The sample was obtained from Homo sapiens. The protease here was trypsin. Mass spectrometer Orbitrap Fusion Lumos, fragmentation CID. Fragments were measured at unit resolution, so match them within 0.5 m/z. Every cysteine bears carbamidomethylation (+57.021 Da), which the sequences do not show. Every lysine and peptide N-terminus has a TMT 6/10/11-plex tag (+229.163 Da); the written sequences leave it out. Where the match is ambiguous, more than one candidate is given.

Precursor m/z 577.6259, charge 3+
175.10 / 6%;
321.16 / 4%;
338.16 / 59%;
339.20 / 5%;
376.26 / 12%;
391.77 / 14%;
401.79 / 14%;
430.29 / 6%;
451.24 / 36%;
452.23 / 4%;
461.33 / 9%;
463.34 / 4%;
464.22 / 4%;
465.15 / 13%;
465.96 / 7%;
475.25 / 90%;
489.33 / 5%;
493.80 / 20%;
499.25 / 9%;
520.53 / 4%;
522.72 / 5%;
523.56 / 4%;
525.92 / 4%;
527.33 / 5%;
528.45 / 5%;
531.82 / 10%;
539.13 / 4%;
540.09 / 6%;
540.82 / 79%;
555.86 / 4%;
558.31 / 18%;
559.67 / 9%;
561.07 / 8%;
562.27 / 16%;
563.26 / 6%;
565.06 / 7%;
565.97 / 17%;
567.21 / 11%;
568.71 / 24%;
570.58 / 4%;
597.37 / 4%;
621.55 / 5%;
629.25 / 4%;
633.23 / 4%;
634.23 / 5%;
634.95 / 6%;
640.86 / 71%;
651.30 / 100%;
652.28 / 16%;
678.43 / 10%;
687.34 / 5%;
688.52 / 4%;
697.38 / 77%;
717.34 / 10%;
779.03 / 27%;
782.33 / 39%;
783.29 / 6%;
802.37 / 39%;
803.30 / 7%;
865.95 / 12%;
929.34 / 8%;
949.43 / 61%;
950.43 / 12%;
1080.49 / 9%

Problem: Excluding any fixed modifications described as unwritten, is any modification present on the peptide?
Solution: No modifications to list.

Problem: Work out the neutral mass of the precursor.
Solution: 1729.856 Da = 3 × (m/z − 1.00728).

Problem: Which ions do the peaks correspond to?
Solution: y1 = 175.10, y2 = 338.16, y3 = 451.24, y5 = 651.30, y6 = 782.33, y6 2+ = 391.77, y7 = 929.34, y7 2+ = 465.15, y8 2+ = 522.72, b2 = 430.29, b3 = 558.31, b4 = 687.34, b5 = 802.37, b5 2+ = 401.79, b6 = 949.43, b6 2+ = 475.25, b7 = 1080.49, b7 2+ = 540.82, b9 2+ = 640.86, b10 2+ = 697.38, b11 2+ = 779.03, y2-NH3 = 321.16, y4-H2O = 562.27, y5-H2O = 633.23, b7-H2O 2+ = 531.82, y3 isotope = 452.23, y5 isotope = 652.28, y6 isotope = 783.29, b5 isotope = 803.30, b6 isotope = 950.43

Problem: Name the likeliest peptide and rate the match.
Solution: SIQEDFMAELYR (confidence 99%)